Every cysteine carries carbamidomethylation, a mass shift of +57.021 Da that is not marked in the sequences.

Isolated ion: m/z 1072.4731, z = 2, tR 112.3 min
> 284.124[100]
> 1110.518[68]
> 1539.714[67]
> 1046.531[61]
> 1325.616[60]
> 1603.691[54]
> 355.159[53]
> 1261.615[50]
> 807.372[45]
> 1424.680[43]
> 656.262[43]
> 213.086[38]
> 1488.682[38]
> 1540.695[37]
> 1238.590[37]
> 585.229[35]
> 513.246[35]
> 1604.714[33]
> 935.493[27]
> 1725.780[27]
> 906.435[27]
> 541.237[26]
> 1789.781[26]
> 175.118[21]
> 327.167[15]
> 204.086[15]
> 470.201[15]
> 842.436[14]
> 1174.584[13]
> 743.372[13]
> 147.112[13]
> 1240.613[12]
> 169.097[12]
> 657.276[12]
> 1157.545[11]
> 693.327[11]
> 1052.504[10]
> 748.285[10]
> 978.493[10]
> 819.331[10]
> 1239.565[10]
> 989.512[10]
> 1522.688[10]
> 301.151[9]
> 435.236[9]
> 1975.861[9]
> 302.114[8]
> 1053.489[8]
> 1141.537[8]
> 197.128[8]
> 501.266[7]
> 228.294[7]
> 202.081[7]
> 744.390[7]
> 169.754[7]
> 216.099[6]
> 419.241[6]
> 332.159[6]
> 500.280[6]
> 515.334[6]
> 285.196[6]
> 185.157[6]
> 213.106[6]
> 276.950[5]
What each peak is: 175.118 = y1+ +R, 435.236 = y3+ +M(ox)I, 693.327 = y5+ +EE, 807.372 = y6+ +N, 906.435 = y7+ +V, 1053.489 = y8+ +F, 1110.518 = y9+ +G, 1238.590 = y10+ +Q, 1325.616 = y11+ +S, 1488.682 = y12+ +Y, 1603.691 = y13+ +D, 1789.781 = y14+ +W, 1975.861 = y16+ +DA, 169.097 = b2+ +AP, 284.124 = b3+ +D, 355.159 = b4+ +A, 541.237 = b5+ +W, 656.262 = b6+ +D, 819.331 = b7+ +Y, 500.280 = y4-CH4SO+, 743.372 = y6-CH4SO+, 842.436 = y7-CH4SO+, 1046.531 = y9-CH4SO+, 1174.584 = y10-CH4SO+, 1261.615 = y11-CH4SO+, 1424.680 = y12-CH4SO+, 1539.714 = y13-CH4SO+, 1725.780 = y14-CH4SO+, 327.167 = a4+, 513.246 = a5+, 213.086 = int(PD), 216.099 = int(SQ), 302.114 = int(WD), 470.201 = int(PDAW), 585.229 = int(PDAWD)
Peptide call: APDAWDYSQGFVNEEM(ox)IR (almost certain)
Calculated monoisotopic mass: 2142.9317 Da; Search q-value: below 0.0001; Precursor neutral mass: 2142.932 Da; Residues whose order the peaks leave open: A1-P2, M16-I17

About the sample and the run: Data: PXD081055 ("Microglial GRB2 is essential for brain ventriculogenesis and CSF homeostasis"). Species of origin: Mus musculus. Experimental condition: material: whole brain; genotype: wild type (Grb2 fl/fl control). The digest was prepared with trypsin. MS/MS on Q Exactive Plus, fragmentation by HCD.